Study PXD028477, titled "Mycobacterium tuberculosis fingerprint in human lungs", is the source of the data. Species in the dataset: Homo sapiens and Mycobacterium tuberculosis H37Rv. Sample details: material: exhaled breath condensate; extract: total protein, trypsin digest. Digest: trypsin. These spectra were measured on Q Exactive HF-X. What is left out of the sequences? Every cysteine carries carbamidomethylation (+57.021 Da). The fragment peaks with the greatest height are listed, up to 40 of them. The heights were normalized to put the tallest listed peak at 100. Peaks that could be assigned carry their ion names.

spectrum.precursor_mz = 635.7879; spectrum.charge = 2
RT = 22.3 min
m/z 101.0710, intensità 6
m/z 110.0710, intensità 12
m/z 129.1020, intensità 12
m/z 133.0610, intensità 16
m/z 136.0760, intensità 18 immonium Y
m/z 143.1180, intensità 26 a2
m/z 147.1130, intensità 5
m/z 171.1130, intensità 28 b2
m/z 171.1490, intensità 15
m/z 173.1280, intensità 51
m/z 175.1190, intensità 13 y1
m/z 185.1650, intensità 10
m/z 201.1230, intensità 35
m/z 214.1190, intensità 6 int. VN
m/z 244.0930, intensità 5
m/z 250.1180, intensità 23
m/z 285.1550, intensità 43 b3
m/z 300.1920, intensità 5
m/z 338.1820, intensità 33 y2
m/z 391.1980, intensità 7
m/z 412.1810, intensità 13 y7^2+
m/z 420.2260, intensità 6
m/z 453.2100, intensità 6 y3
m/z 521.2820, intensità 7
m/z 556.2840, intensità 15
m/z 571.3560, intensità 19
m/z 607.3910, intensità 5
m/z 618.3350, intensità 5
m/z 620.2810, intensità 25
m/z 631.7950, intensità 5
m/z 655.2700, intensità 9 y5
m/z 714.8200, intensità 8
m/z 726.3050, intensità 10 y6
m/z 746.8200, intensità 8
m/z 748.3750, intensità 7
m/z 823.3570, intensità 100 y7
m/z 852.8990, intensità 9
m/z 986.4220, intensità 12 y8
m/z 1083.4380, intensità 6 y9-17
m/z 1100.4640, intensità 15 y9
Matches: {"AVNYPASDDYR": "99%"}
Theoretical neutral mass: 1269.5626 Da
Error: -1.0 ppm
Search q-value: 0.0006
Protein match: Carboxylesterase Culp1 (cut7, P9WP43)
Termini: one end was not made by the enzyme